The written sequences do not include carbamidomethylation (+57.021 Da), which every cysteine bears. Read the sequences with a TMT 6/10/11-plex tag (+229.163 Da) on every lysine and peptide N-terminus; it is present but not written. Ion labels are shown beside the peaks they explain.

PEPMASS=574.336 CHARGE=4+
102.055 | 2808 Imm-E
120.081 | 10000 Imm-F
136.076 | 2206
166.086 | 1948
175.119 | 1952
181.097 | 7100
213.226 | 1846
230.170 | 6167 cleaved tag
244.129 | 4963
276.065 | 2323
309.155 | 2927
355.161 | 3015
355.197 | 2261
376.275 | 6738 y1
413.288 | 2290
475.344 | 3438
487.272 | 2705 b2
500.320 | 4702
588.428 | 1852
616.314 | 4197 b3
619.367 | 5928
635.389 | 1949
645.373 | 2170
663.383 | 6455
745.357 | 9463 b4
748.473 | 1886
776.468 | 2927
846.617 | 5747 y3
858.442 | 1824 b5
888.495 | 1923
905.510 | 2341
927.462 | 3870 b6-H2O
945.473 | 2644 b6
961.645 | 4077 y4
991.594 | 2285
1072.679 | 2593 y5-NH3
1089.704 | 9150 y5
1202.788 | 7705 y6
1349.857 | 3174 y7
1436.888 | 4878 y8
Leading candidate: QEEELSFLQDKLK
P(correct): 99%
Modified residues: only the fixed ones
Elemental formula: C95[13C]12H175N20[15N]3O31
Matched intensity: 55%
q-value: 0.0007
Protein: Periplakin (PPL, O60437)
Organism: Homo sapiens
Precursor neutral mass: 2293.315 Da
Residues whose order the peaks leave open: Q1-E2, K11-L12

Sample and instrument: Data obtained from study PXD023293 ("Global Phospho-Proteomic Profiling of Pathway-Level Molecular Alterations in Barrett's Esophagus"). The sample under study is from Homo sapiens. The proteins were cleaved with trypsin. The data come from Q Exactive HF-X. These are deconvoluted peaks, so an ion of higher charge, the precursor included, can appear at its 1+ m/z.